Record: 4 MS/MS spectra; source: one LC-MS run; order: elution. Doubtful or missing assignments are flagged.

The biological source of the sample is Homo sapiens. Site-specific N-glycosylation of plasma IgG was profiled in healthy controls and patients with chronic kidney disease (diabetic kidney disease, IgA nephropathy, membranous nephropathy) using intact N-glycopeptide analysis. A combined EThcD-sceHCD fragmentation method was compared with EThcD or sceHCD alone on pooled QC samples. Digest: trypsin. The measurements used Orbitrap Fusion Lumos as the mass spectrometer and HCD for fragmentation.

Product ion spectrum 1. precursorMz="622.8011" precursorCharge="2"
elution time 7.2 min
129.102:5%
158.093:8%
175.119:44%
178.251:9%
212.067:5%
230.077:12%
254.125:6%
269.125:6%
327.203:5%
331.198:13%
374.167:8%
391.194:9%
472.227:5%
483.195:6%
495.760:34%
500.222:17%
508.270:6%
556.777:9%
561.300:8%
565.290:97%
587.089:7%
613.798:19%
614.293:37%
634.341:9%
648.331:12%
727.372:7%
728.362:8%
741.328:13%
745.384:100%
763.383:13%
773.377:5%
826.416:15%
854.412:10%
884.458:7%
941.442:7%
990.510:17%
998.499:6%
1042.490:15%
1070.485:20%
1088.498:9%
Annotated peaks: 175.119 [y1 +R]; 391.194 [y3 +SE]; 561.300 [y5 +GI]; 648.331 [y6 +S]; 745.384 [y7 +P]; 508.270 [y9++ +NR]; 565.290 [y10++ +N]; 230.077 [b2 +N[+0.9840]N]; 500.222 [b4 +NR]; 741.328 [b7 +PSG]; 854.412 [b8 +I]; 941.442 [b9 +S]; 1070.485 [b10 +E]; 158.093 [y1-NH3]; 374.167 [y3-NH3]; 727.372 [y7-H2O]; 728.362 [y7-NH3]; 884.458 [y8-NH3]; 998.499 [y9-NH3]; 556.777 [y10-NH3++]; 212.067 [b2-H2O]; 483.195 [b4-NH3]; 472.227 [a4]; 826.416 [a8]; 1042.490 [a10]; 613.798 [precursor-H2O++]; 614.293 [precursor-NH3++]
Match: N[+0.9840]NNRPSGISER
How sure: probable

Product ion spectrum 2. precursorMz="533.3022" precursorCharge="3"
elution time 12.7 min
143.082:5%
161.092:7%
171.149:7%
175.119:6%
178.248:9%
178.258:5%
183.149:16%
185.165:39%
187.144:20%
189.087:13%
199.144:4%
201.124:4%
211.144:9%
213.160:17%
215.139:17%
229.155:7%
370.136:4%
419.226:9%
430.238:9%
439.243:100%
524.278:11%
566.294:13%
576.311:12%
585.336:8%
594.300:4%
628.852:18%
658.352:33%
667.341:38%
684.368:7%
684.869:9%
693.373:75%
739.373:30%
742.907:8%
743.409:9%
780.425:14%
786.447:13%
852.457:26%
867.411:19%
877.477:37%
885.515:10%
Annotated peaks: nothing assigned
Match: no peptide assigned

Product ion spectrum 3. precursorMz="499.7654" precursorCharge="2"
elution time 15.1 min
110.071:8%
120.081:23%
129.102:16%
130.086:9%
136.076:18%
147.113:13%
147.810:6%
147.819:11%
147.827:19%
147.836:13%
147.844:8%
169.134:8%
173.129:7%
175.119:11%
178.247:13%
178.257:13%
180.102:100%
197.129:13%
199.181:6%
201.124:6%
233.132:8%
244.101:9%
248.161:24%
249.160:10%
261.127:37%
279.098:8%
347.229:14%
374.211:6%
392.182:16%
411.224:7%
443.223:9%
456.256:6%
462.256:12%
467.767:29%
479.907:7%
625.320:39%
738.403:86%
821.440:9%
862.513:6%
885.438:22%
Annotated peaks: nothing assigned
Match: unassigned

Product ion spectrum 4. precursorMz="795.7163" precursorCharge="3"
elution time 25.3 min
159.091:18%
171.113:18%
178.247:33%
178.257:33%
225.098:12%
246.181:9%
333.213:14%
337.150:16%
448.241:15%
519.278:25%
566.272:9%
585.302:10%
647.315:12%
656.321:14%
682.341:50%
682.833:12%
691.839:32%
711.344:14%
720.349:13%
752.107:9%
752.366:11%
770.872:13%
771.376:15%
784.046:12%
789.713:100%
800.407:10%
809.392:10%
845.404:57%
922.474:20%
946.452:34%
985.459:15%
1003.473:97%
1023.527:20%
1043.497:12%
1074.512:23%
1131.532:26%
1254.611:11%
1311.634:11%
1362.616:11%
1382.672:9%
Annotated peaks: 246.181 [y2 +VK]; 333.213 [y3 +S]; 448.241 [y4 +D]; 519.278 [y5 +A]; 682.341 [y6 +Y]; 845.404 [y7 +Y]; 946.452 [y8 +T]; 171.113 [b2 +GL]; 585.302 [b5 +EWV]; 159.091 [immonium W]
Match: GLEWVSVIYSC[+57.0215]GSTYYADSVK selected as M+1
How sure: probable